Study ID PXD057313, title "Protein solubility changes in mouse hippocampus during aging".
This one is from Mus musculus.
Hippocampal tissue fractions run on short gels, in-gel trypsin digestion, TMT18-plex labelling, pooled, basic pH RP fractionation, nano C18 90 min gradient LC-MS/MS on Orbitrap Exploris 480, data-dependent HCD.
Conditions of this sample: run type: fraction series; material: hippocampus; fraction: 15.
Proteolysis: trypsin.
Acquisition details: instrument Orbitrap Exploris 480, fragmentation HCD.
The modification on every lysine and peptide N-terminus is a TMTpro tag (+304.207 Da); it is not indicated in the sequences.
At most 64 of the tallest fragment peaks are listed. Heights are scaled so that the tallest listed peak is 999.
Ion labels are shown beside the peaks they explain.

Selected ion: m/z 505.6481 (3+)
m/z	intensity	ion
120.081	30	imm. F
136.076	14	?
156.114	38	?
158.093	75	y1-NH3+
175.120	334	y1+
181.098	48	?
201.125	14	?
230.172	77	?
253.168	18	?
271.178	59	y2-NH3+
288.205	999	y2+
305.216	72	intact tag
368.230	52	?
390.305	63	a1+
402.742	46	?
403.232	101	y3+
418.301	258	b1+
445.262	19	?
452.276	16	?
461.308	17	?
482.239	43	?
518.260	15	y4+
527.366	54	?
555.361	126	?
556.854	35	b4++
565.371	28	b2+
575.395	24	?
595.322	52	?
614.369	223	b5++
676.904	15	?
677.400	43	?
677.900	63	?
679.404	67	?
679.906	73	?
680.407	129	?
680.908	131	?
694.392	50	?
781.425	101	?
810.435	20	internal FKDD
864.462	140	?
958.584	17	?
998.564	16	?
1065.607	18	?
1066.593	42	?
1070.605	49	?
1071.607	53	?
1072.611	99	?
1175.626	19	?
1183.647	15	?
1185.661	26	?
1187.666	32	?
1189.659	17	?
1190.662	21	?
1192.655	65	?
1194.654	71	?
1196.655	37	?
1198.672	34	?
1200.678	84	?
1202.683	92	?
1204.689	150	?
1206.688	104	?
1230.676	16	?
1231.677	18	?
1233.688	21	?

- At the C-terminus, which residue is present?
  Arginine, written R.

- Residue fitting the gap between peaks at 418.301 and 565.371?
  Difference 147.070, in line with phenylalanine (F) (residue mass 147.068).

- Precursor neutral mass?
  1513.922 Da, from (m/z − 1.00728) × 3.

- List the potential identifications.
  LFKDDIR [0.99]

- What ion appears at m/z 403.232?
  The peak at m/z 403.232 is y3+: the last 3 residues (DIR), charge 1+.